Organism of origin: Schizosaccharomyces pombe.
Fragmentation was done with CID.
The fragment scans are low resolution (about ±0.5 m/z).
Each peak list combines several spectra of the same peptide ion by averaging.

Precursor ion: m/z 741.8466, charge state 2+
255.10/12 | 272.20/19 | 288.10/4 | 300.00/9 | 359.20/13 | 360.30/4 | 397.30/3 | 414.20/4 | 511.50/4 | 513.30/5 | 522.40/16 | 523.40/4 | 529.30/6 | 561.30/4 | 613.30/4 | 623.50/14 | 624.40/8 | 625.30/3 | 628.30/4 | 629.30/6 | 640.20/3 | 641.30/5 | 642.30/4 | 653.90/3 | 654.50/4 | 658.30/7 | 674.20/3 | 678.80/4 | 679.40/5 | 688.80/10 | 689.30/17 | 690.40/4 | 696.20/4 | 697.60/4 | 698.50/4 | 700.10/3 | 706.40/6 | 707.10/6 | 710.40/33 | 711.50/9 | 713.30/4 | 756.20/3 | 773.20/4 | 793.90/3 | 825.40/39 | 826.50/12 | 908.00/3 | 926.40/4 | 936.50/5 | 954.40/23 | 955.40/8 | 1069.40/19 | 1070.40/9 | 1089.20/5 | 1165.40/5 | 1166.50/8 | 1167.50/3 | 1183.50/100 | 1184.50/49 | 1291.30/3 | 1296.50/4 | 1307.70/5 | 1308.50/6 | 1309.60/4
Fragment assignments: y2 (288.10); y3 (359.20); y4 (522.40); y5 (623.50); y6 (710.40); y7 (825.40); y8 (954.40); y9 (1069.40); y10 (1183.50); y11 (1296.50); b2 (300.00); b3 (414.20); b4 (529.30); b5 (658.30); b6 (773.20); b11 (1308.50); y8-H2O (936.50); y10-H2O (1165.40); y10-NH3 (1166.50); b3-NH3 (397.30); b5-H2O (640.20); b5-NH3 (641.30); b6-NH3 (756.20); a2 (272.20); y3 13C (360.30); y4 13C (523.40); y6 13C (711.50); y7 13C (826.50); y8 13C (955.40); y9 13C (1070.40); y10 13C (1184.50); b11 13C (1309.60)
Match: WINDEDSTYAIR
Probability correct: 99%
Also possible: n/a
Molecular formula: C65H95N17O23
Protein: Ribonucleoside-diphosphate reductase small chain (suc22, P36603)
Taxon: Schizosaccharomyces pombe